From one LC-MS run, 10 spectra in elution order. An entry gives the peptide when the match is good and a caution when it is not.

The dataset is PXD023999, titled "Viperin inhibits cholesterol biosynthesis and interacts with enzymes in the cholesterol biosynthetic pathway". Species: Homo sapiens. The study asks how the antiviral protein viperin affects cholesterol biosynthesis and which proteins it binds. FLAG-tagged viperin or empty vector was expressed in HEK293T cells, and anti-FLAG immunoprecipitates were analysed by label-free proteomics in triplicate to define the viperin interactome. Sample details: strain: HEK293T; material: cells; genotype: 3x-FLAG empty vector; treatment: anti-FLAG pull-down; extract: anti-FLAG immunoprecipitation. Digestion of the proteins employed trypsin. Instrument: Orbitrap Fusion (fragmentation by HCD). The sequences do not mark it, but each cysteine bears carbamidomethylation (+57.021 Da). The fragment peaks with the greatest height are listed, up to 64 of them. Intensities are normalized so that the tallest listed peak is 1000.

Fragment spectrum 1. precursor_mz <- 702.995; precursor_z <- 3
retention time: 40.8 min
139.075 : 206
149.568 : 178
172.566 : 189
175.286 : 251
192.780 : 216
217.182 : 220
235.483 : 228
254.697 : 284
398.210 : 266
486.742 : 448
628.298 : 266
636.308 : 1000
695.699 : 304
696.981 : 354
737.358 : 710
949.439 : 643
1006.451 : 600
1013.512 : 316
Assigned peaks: 636.308 -> y5, 737.358 -> y6 +T, 949.439 -> y8 +PD, 1006.451 -> y9 +G, 628.298 -> b5, 486.742 -> b8++ +KTD, 696.981 -> parent-H2O+++
Best hit: LREDNKTDEGPDTPSYNR
Confidence in the match: 90%
Competing matches: -
Mods: none

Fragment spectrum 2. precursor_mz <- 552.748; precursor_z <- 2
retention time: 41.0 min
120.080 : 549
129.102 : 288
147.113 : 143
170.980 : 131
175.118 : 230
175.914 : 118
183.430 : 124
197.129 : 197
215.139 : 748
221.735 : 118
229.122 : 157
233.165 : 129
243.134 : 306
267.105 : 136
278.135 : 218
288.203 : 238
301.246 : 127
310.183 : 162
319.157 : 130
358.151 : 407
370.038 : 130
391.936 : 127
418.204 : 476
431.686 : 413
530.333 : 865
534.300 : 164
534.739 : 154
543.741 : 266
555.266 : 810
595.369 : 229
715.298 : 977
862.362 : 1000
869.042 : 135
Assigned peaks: 175.118 -> y1 +R, 418.204 -> y3 +NE, 555.266 -> y4 +H, 278.135 -> y4++, 715.298 -> y5 +C, 358.151 -> y5++, 862.362 -> y6 +F, 431.686 -> y6++, 243.134 -> b2 +EL, 215.139 -> a2, 543.741 -> parent-H2O++, 120.080 -> Imm-F
Best hit: ELFCHNER
Confidence in the match: 99%
Competing matches: -
Mods: only the fixed ones

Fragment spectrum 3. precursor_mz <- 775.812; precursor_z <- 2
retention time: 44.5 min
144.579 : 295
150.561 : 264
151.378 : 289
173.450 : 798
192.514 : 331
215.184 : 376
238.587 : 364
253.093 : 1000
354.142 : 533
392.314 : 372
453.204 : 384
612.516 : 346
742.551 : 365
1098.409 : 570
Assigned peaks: 1098.409 -> y9, 253.093 -> b2 +DH, 354.142 -> b3 +T, 453.204 -> b4 +V
Best hit: DHTVSGDEDYCPR
Confidence in the match: 90%
Competing matches: -
Mods: only the fixed ones

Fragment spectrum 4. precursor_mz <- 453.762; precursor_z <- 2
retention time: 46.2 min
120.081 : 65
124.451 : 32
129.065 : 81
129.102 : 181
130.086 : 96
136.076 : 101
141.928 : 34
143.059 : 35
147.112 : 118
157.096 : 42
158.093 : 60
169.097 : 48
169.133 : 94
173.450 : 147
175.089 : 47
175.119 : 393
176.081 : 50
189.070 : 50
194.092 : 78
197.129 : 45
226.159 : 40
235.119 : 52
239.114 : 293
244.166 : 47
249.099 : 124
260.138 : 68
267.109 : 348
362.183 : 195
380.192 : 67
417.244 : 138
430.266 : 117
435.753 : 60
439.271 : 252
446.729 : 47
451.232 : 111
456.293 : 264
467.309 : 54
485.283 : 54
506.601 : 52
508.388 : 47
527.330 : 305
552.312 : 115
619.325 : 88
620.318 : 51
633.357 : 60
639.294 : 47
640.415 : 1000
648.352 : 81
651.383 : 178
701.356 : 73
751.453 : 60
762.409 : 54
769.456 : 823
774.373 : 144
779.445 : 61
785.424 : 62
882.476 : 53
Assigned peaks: 175.119 -> y1 +R, 456.293 -> y4 +PAL, 527.330 -> y5 +A, 640.415 -> y6 +L, 769.456 -> y7 +E, 267.109 -> b2 +HE, 380.192 -> b3 +L, 451.232 -> b4 +A, 619.325 -> b6 +PA, 158.093 -> y1-NH3, 439.271 -> y4-NH3, 751.453 -> y7-H2O, 249.099 -> b2-H2O, 362.183 -> b3-H2O, 239.114 -> a2, 169.097 -> internal AP
Best hit: HELAPALR
Confidence in the match: 99%
Competing matches: -
Mods: none

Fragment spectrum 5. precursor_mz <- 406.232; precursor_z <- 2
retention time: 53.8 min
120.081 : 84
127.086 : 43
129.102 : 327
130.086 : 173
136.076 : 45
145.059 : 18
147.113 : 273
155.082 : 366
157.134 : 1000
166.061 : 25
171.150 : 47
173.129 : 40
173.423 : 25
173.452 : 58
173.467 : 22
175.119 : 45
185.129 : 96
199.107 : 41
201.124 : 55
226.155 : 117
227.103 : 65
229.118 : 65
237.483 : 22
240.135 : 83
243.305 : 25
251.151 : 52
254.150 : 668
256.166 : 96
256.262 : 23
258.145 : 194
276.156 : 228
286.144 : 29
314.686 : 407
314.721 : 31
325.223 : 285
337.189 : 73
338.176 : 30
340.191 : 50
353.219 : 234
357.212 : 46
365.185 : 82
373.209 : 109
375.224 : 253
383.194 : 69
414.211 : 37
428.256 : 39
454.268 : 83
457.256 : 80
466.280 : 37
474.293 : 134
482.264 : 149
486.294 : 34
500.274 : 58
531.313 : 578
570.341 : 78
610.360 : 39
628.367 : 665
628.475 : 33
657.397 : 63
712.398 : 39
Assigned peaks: 147.113 -> y1 +K, 276.156 -> y2 +E, 373.209 -> y3 +P, 486.294 -> y4 +L, 129.102 -> y1-H2O, 130.086 -> y1-NH3, 258.145 -> y2-H2O
Best hit: VPELPEK
Confidence in the match: 65%
Competing matches: PEVLPEK (25%)
The fragments do not clearly separate these candidates.
Probably co-isolated: AIPGVVEK/2 at m/z 406.75, with 185.129 -> b2, 375.224 -> y3, 474.293 -> y4, 531.313 -> y5, 628.367 -> y6

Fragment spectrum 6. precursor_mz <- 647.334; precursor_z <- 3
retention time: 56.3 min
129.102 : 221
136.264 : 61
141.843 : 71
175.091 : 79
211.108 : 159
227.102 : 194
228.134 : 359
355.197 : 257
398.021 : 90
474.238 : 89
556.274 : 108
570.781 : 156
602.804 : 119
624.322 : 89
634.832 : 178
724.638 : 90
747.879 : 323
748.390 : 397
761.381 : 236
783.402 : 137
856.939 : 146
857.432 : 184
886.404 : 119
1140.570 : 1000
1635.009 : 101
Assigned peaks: 761.381 -> y7, 1140.570 -> y11, 570.781 -> y11++, 634.832 -> y12++ +K, 747.879 -> y14++ +PE, 783.402 -> y15++ +A, 856.939 -> y16++ +F, 228.134 -> b2 +VQ, 211.108 -> b2-NH3, 227.102 -> internal PE, 355.197 -> internal PEK
Best hit: VQFAPEKPGPQPSAETTR
Confidence in the match: 90%
Competing matches: -
Mods: none

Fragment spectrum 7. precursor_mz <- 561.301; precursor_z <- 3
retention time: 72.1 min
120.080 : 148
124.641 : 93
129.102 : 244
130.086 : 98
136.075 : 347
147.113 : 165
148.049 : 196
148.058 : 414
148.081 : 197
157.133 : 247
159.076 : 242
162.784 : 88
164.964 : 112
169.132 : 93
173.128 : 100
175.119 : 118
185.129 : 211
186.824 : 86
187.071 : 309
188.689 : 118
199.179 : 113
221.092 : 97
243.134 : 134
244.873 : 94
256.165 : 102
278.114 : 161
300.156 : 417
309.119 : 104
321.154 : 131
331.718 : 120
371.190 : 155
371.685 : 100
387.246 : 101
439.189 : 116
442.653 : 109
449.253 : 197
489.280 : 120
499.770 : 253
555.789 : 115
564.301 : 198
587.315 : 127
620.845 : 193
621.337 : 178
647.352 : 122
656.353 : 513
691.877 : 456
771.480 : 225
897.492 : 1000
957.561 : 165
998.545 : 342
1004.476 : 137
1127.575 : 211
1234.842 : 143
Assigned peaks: 147.113 -> y1 +K, 587.315 -> y5, 897.492 -> y8 +PGR, 449.253 -> y8++, 998.545 -> y9 +T, 499.770 -> y9++, 1127.575 -> y10 +E, 564.301 -> y10++, 620.845 -> y11++ +L, 656.353 -> y12++ +A, 691.877 -> y13++ +A, 187.071 -> b2 +DA, 300.156 -> b3 +L, 371.190 -> b4 +A, 129.102 -> y1-H2O, 130.086 -> y1-NH3, 555.789 -> y10-NH3++, 647.352 -> y12-H2O++, 159.076 -> a2, 157.133 -> internal AL-CO, 185.129 -> internal AL, 243.134 -> internal LE, 256.165 -> internal ALA
Best hit: DALAALETPGRPSQQK
Confidence in the match: 99%
Competing matches: -
Mods: none

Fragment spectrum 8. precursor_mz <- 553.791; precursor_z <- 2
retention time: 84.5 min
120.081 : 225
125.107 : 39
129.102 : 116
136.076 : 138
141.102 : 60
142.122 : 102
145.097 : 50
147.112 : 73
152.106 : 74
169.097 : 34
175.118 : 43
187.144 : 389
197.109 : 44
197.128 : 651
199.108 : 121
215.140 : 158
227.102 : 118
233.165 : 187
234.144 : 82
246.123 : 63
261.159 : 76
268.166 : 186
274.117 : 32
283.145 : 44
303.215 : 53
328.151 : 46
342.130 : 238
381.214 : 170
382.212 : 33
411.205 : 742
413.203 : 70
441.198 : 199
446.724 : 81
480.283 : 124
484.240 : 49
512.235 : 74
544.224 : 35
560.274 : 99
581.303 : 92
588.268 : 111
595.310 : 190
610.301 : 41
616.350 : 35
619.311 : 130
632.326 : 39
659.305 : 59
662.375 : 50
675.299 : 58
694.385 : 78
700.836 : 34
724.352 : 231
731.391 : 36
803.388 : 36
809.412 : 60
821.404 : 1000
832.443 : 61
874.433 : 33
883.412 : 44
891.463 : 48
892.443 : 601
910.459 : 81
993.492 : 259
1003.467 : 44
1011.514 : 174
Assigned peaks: 147.112 -> y1 +K, 234.144 -> y2 +S, 381.214 -> y3 +F, 480.283 -> y4 +V, 595.310 -> y5 +D, 724.352 -> y6 +E, 821.404 -> y7 +P, 411.205 -> y7++, 892.443 -> y8 +A, 446.724 -> y8++, 993.492 -> y9 +T, 215.140 -> b2 +LT, 129.102 -> y1-H2O, 803.388 -> y7-H2O, 874.433 -> y8-H2O, 197.128 -> b2-H2O, 268.166 -> b3-H2O, 187.144 -> a2, 141.102 -> internal AP-CO, 169.097 -> internal AP, 199.108 -> internal PE-CO, 227.102 -> internal PE, 342.130 -> internal PED, 441.198 -> internal PEDV, 588.268 -> internal PEDVF, 675.299 -> internal PEDVFS, 120.081 -> Imm-F
Best hit: LTAPEDVFSK
Confidence in the match: 99%
Competing matches: -
Mods: none
Probably co-isolated: IFYPETTDIYDRK/3 at m/z 554.28, with 261.159 -> b2, 303.215 -> y2, 581.303 -> y4, 694.385 -> y5, 809.412 -> y6, 910.459 -> y7, 1011.514 -> y8

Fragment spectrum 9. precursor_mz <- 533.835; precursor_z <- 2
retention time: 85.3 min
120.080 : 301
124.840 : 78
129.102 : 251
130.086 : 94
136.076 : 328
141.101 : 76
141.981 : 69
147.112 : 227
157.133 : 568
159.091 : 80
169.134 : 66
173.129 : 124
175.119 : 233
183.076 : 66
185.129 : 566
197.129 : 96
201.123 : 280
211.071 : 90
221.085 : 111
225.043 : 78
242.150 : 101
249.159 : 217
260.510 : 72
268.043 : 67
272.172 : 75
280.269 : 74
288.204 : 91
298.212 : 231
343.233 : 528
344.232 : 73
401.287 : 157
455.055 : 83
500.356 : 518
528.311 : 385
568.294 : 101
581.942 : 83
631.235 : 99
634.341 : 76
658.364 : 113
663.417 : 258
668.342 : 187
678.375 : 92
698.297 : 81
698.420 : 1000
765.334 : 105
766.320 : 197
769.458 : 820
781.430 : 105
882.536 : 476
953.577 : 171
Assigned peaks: 147.112 -> y1 +K, 343.233 -> y3 +PV, 528.311 -> y5 +GQ, 698.420 -> y7 +GI, 769.458 -> y8 +A, 882.536 -> y9 +L, 953.577 -> y10 +A, 185.129 -> b2 +LA, 298.212 -> b3 +L, 129.102 -> y1-H2O, 130.086 -> y1-NH3, 157.133 -> a2, 169.134 -> internal PV-CO, 197.129 -> internal PV, 242.150 -> internal LAG
Best hit: LALAGIGQPVK
Confidence in the match: 99%
Competing matches: -
Mods: none

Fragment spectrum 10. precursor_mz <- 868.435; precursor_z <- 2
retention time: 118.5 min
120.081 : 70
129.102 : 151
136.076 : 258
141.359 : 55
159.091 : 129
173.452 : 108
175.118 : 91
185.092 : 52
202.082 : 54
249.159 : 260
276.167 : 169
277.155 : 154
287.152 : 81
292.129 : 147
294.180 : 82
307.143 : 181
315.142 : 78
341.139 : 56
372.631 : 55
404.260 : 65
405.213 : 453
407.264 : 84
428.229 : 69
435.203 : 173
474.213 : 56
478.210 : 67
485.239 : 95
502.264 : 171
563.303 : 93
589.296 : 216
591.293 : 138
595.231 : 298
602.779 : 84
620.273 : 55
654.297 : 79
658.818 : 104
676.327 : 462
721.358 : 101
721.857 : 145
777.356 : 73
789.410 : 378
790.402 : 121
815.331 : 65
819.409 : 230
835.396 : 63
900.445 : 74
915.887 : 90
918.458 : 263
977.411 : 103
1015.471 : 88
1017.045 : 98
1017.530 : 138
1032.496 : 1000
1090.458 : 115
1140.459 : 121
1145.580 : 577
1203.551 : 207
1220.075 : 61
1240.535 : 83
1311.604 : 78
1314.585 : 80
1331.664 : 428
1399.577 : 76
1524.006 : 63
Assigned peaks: 175.118 -> y1 +R, 276.167 -> y2 +T, 502.264 -> y4 +PE, 589.296 -> y5 +S, 676.327 -> y6 +S, 789.410 -> y7 +L, 918.458 -> y8 +E, 1032.496 -> y9 +N, 1145.580 -> y10 +I, 277.155 -> b2 +IY, 405.213 -> b3 +Q, 591.293 -> b4 +W, 1331.664 -> b11, 485.239 -> y4-NH3, 900.445 -> y8-H2O, 1015.471 -> y9-NH3, 721.358 -> y12-H2O++, 249.159 -> a2, 185.092 -> internal SP, 292.129 -> internal YQ, 428.229 -> internal QWI, 478.210 -> internal YQW, 136.076 -> Imm-Y, 159.091 -> Imm-W, 721.857 -> y12-H2O++ isotope
Best hit: IYQWINELSSPETR
Confidence in the match: 99%
Competing matches: -
Mods: none